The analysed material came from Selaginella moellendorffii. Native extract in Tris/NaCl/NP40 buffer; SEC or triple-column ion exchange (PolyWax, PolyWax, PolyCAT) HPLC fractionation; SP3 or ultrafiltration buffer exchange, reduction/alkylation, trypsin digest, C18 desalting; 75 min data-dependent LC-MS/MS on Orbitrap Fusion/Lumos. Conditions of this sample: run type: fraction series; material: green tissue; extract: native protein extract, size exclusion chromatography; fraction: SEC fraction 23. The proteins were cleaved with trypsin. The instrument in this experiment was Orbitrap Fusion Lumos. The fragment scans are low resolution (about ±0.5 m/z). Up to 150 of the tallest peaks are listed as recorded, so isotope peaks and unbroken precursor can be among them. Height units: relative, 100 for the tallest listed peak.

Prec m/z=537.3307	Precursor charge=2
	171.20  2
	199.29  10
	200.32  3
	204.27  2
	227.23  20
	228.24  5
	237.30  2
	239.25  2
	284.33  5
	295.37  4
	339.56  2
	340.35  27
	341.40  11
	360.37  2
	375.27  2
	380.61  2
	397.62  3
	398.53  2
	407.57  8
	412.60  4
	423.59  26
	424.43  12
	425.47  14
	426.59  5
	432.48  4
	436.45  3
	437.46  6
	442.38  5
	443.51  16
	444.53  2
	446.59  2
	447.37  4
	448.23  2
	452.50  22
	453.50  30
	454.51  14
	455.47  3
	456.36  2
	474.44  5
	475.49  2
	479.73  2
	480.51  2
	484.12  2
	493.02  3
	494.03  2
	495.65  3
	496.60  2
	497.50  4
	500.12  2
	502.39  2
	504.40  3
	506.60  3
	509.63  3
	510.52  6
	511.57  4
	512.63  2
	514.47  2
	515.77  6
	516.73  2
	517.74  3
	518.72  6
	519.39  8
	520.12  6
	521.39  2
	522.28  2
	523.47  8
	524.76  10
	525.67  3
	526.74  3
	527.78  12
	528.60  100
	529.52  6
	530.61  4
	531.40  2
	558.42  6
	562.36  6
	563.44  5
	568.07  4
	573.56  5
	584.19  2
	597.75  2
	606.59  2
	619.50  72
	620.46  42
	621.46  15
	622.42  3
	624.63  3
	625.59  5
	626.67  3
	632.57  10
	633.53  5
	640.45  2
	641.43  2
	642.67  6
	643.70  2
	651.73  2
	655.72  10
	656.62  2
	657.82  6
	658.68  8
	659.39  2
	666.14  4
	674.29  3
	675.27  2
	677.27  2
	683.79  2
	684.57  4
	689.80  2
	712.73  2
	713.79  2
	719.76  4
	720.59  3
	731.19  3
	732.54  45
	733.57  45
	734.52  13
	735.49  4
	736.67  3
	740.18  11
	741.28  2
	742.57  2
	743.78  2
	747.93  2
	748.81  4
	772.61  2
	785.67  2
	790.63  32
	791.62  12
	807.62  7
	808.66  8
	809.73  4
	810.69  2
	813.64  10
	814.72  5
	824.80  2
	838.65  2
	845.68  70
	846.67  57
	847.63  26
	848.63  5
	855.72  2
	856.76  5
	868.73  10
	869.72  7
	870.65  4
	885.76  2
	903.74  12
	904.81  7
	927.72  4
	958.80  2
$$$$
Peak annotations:
b3	284.33
y4	432.48
b5	442.38
y9 2+	452.50
b6-H2O	523.47
p-H2O 2+	528.60
y6	632.57
y6 M+1	633.53
y7	733.57
y7 M+1	734.52
y8-H2O	772.61
y8	790.63
y8 M+1	791.62
b9-H2O	838.65
b9	856.76
y9	903.74
y9 M+1	904.81
b10	927.72
Candidate: GLLGTVTTIAK
Confidence in the match: 95%
Lower-ranked matches: none in contention
Modifications: none
Molecular formula: C48H88N12O15
Explained intensity: 24%
Backbone bonds with an ion: 7 of 10
Precursor neutral mass: 1072.647 Da
Residues the ladder does not order: G1-L2, V6-T7, T8-I9